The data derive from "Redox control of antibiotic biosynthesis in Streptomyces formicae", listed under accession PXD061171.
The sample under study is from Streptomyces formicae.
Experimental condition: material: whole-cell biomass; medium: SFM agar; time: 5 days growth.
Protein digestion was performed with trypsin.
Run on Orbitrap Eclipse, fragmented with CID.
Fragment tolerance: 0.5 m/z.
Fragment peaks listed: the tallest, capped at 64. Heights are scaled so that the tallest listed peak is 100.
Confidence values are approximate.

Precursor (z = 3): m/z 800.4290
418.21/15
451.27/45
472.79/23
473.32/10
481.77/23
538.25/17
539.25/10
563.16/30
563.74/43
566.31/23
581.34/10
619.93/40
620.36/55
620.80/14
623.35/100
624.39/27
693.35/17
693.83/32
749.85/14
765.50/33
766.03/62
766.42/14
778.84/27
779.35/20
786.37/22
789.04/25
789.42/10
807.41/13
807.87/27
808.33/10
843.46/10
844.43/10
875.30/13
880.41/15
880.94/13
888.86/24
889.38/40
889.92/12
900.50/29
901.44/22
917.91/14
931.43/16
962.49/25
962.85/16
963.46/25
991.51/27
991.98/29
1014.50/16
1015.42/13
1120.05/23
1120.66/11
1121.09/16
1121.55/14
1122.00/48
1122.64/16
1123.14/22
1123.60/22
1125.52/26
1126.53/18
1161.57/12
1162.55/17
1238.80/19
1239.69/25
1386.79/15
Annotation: 451.27 = y(1) | 566.31 = y(2) | 623.35 = y(3) | 786.37 = y(4) | 843.46 = y(5) | 900.50 = y(6) | 1014.50 = y(7) | 1161.57 = y(8) | 581.34 = y(8)++ | 962.49 = b(7) | 1125.52 = b(8) | 563.74 = b(8)++ | 1238.80 = b(9) | 619.93 = b(9)++ | 693.83 = b(10)++ | 778.84 = b(12)++ | 807.87 = b(13)++ | 889.38 = b(14)++ | 917.91 = b(15)++ | 624.39 = y(3) M+1 | 1015.42 = y(7) M+1 | 1126.53 = b(8) M+1
Potential peptides:
  (tmtpro)-TDAGLTVYIFNGGYGDK(tmtpro) - confident, 99%
Monoisotopic mass: 2398.2666 Da | Error: -0.6 ppm | Protein: Sugar ABC transporter sugar-binding protein (KY5_6173, A0A291QHK6) | Protein's organism: Streptomyces formicae | Precursor neutral mass: 2398.265 Da | Order not fixed by the main ion series: T1-V7